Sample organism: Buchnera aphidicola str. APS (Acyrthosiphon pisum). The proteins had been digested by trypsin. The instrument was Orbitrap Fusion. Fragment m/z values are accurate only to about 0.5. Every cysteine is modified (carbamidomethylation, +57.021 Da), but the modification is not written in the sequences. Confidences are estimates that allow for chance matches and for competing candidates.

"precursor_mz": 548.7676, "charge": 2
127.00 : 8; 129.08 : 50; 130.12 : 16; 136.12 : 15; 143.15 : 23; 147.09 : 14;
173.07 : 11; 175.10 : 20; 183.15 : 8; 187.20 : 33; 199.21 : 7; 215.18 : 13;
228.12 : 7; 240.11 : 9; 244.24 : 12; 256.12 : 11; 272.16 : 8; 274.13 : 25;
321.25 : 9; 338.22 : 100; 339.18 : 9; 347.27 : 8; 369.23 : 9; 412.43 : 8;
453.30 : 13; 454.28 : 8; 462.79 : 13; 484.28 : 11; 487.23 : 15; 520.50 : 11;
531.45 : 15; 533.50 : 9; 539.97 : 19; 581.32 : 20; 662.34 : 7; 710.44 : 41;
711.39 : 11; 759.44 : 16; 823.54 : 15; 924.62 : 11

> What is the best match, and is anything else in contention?
GDTLEKDYR (0.99)

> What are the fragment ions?
136.12 is imm Y, 173.07 is b2, 175.10 is y1, 256.12 is b3-H2O, 274.13 is b3, 321.25 is y2-NH3, 338.22 is y2, 369.23 is b4-H2O, 412.43 is y6²⁺, 453.30 is y3, 462.79 is y7²⁺, 520.50 is y8²⁺, 539.97 is precursor-H2O²⁺, 581.32 is y4, 710.44 is y5, 711.39 is y5 13C, 759.44 is b7, 823.54 is y6, 924.62 is y7

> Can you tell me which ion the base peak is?
m/z 338.22 is y2: the last 2 residues (YR), charge 1+.

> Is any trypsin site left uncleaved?
Missed cleavage count: 1; located after K6.

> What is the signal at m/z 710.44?
You are looking at y5 at m/z 710.44, which corresponds to the last 5 residues (EKDYR), charge 1+.

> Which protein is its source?
5,10-methylenetetrahydrofolate reductase (metF, P57154), residues 119 to 127.